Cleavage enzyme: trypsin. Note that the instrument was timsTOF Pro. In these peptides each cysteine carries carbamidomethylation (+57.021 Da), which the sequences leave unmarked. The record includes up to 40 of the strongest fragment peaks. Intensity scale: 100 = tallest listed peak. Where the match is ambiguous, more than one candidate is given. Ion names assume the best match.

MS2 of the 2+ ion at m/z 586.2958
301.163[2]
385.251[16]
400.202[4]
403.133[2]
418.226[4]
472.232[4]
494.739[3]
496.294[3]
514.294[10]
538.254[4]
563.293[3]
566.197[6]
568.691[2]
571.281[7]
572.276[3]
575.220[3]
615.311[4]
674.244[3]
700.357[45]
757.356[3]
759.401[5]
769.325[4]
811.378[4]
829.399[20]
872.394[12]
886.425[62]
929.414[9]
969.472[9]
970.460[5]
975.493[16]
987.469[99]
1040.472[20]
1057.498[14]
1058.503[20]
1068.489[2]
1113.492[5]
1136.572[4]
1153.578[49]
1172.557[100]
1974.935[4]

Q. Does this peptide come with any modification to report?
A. No reportable modification.

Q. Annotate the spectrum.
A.
987.469	y9
886.425	y8
700.357	y6
1058.503	y10
829.399	y7
385.251	y3
514.294	y4
769.325	b8-H2O
472.232	b5

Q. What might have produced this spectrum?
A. LATGEDAEPLR [almost certain]

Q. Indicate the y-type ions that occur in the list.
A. y3, y4, y6, y7, y8, y9 and y10.